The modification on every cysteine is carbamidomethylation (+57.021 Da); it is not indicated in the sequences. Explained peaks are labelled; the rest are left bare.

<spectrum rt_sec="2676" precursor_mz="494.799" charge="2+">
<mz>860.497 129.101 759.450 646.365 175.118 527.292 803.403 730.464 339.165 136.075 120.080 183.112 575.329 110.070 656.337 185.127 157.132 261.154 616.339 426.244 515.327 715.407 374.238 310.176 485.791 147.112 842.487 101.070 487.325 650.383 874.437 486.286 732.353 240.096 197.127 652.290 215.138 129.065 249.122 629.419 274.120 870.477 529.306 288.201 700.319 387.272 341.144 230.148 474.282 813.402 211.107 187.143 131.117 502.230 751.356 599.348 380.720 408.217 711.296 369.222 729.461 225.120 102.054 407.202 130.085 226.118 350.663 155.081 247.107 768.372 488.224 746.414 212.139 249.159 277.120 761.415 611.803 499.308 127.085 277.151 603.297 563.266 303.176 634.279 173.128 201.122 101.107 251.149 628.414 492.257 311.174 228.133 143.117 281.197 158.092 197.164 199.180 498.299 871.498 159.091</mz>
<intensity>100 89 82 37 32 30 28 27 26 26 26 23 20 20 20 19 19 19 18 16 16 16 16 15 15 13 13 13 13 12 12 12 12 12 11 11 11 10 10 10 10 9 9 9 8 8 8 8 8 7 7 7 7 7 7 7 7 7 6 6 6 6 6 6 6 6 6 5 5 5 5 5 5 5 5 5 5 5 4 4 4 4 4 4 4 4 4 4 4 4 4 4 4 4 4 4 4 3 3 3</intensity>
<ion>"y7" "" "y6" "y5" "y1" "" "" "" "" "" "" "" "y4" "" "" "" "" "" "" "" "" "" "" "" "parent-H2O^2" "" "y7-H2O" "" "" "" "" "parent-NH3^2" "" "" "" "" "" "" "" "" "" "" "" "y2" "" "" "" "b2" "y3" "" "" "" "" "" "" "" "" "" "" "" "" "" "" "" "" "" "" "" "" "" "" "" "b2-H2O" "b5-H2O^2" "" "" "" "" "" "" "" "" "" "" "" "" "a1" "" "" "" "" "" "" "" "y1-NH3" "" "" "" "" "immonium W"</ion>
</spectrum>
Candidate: KTLATWLR (prob. 99%)
Mods: none; Theoretical neutral mass: 987.5866 Da; Explained intensity: 28%; Bonds covered: 7 of 7; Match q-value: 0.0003; Protein match: Bcl-2-related ovarian killer protein (BOK, Q9UMX3); Precursor neutral mass: 987.583 Da; Residues whose order the peaks leave open: none
Likely co-fragmented peptide: EQTLQVLR/2 at m/z 493.78, with y3 at 387.272; y4 at 515.327; y5 at 628.414; y6 at 729.461

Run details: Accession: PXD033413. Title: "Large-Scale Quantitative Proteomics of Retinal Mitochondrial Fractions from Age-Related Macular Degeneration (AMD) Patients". Sample: Homo sapiens. The sample: material: retinal pigment epithelium, organelle-enriched fraction; clinical group: early AMD (Minnesota Grading System stage 2). Protease used: trypsin. Spectrometer: Orbitrap Fusion Lumos.